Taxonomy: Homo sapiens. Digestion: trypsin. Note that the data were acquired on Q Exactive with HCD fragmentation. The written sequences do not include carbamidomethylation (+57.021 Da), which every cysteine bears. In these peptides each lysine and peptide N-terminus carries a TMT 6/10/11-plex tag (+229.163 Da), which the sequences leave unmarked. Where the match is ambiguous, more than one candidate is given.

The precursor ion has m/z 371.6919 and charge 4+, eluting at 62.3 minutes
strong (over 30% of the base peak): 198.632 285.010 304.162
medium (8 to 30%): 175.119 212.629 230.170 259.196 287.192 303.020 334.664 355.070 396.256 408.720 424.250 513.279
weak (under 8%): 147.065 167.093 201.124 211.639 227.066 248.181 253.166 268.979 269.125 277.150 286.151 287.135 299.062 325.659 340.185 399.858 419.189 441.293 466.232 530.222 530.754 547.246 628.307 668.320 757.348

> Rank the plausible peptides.
GHEDLRQDER
Assignment confidence: 0.99

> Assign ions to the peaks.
[(175.119, "y1+"), (304.162, "y2+"), (419.189, "y3+"), (547.246, "y4+"), (408.720, "y6++"), (466.232, "y7++"), (530.754, "y8++"), (399.858, "y9+++"), (287.192, "b1+"), (424.250, "b2+"), (212.629, "b2++"), (277.150, "b3++"), (668.320, "b4+"), (334.664, "b4++"), (286.151, "y2-H2O+"), (287.135, "y2-NH3+"), (530.222, "y4-NH3+"), (325.659, "b4-H2O++"), (259.196, "a1+"), (396.256, "a2+"), (513.279, "internal-DLRQ"), (230.170, "whole tag")]

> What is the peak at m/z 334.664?
Assignment for m/z 334.664: b4++, i.e. the first 4 residues (GHED), charge 2+.

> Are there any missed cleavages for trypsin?
Uncut after R6; total 1.

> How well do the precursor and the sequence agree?
Calculated m/z: 371.6917; error: +0.5 ppm.